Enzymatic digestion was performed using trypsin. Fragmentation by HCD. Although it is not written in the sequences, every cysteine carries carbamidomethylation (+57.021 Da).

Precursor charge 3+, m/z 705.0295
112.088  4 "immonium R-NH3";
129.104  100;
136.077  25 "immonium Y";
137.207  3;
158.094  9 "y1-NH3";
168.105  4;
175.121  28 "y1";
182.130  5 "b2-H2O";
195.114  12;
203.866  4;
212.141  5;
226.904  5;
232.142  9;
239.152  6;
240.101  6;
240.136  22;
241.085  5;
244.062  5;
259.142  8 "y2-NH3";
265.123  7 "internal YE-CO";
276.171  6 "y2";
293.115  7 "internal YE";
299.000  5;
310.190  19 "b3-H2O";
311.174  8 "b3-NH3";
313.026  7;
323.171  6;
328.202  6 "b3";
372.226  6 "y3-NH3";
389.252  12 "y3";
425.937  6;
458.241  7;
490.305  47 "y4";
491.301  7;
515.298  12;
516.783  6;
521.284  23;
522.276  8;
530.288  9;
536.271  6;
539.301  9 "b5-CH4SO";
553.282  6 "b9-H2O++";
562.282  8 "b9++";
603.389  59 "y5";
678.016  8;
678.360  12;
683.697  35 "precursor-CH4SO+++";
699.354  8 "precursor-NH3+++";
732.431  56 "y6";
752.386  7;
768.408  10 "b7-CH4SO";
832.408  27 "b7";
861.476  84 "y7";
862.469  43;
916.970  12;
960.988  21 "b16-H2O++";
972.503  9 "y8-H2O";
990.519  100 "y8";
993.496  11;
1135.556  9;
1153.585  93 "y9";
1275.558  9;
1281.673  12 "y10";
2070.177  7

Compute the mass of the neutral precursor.
Take the m/z, subtract 1.00728, multiply what remains by 3, and you get 2112.067 Da.

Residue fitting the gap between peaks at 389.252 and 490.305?
Gap 101.053: threonine (T), residue mass 101.048.

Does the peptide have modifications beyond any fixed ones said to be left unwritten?
Yes, the peptide bears oxidation on M5.

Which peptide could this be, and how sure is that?
KAQQM[Oxidation]TQKYEEELTLTR
Chance of being right: 0.99
Other candidates: none

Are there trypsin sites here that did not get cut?
2 missed, following K1 and K8.

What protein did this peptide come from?
Nectin-4 (NECTIN4, Q96NY8), residues 378 to 394.

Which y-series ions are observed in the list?
y1, y2, y3, y4, y5, y6, y7, y8, y9 and y10.